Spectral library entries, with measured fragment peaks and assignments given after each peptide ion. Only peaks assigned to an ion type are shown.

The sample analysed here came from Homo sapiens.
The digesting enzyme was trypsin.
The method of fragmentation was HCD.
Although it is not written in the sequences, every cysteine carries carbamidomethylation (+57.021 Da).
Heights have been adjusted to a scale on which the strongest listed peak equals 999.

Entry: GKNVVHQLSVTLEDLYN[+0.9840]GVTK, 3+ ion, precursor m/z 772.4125
101.071 263 [imm. Q]
110.071 655 [imm. H]
129.102 754 [y1-H2O]
130.086 189 [y1-NH3]
136.075 999 [imm. Y]
147.112 360 [y1]
186.123 307 [b2]
248.160 252 [y2]
404.250 491 [y4]
473.268 185 [b9-H2O²⁺]
482.272 182 [b9²⁺]
519.277 748 [y5]
573.325 263 [b11-H2O²⁺]
582.331 222 [b11²⁺]
635.366 169 [b6]
682.339 656 [y6]
795.425 298 [y7]
910.449 595 [y8]
1039.490 517 [y9]
1152.573 233 [y10]
1253.625 196 [y11]
P(correct): 0.99

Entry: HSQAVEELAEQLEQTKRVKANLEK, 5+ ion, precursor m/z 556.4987
200.139 270 [int. KA]
201.086 197 [int. AE]
215.139 235 [int. EL-CO]
225.098 149 [b2]
228.134 112 [int. NL]
229.116 79 [int. VE]
231.096 151 [int. EE-CO]
241.081 174 [int. EE-H2O]
243.133 133 [int. EL]
258.108 96 [int. EQ]
258.143 87 [y2-H2O]
259.092 231 [int. EE]
329.145 93 [int. AEQ]
335.143 82 [b3-H2O]
353.154 290 [b3]
424.193 999 [b4]
495.268 90 [a5]
519.642 79 [y13³⁺]
523.262 454 [b5]
562.322 122 [y14³⁺]
574.320 106 [y5]
629.018 207 [y16³⁺]
652.302 351 [b6]
657.893 133 [y11²⁺]
666.717 95 [y17³⁺]
722.415 412 [y12²⁺]
769.945 80 [y13-H2O²⁺]
770.439 126 [y13-NH3²⁺]
778.960 454 [y13²⁺]
781.343 439 [b7]
834.476 239 [y14-NH3²⁺]
842.986 328 [y14²⁺]
898.506 81 [y15-H2O²⁺]
898.995 108 [y15-NH3²⁺]
907.509 287 [y15²⁺]
943.028 266 [y16²⁺]
P(correct): 0.99